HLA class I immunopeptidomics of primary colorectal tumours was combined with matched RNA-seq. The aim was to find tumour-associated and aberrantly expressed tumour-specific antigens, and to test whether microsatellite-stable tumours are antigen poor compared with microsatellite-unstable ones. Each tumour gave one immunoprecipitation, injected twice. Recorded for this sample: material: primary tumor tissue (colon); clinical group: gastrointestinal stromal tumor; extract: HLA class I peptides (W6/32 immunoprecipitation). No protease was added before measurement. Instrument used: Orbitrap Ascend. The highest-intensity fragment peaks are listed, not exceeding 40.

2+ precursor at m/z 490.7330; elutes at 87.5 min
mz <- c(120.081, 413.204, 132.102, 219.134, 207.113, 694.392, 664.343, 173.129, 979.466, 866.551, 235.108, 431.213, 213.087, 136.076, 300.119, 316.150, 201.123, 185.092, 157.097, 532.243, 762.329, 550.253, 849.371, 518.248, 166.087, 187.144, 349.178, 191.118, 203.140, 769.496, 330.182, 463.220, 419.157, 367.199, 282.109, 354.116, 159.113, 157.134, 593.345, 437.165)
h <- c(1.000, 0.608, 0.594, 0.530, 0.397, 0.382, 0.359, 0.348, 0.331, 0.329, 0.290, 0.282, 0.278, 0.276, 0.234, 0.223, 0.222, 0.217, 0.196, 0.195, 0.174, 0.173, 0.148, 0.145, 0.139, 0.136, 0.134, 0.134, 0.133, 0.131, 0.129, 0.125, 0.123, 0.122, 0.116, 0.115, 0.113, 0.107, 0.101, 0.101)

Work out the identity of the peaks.
y1 +L 132.102
y2 +S 219.134
y4 +PD 431.213
y5 +S 518.248
b2 +FS 235.108
b4 +ID 463.220
b5 +S 550.253
b7 +PD 762.329
b8 +S 849.371
y2-H2O 201.123
y3-H2O 316.150
y4-H2O 413.204
b3-H2O 330.182
b5-H2O 532.243
a2 207.113
int SP-CO 157.097
int SP 185.092
int PD 213.087
int DSP-H2O 282.109
int DSP 300.119
imm. F 120.081

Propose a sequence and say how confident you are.
1) FSIDSPDSL (prob. 99%)

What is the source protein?
Transforming protein RhoA (RHOA, P61586), residues 84 to 92 (shared; other genes: 1).

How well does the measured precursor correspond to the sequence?
That is an error of +1.6 ppm, since the calculated m/z is 490.7322.

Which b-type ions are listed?
b2, b4, b5, b7 and b8.

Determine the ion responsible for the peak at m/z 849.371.
m/z 849.371 is labelled b8, which refers to the first 8 residues (FSIDSPDS), charge 1+.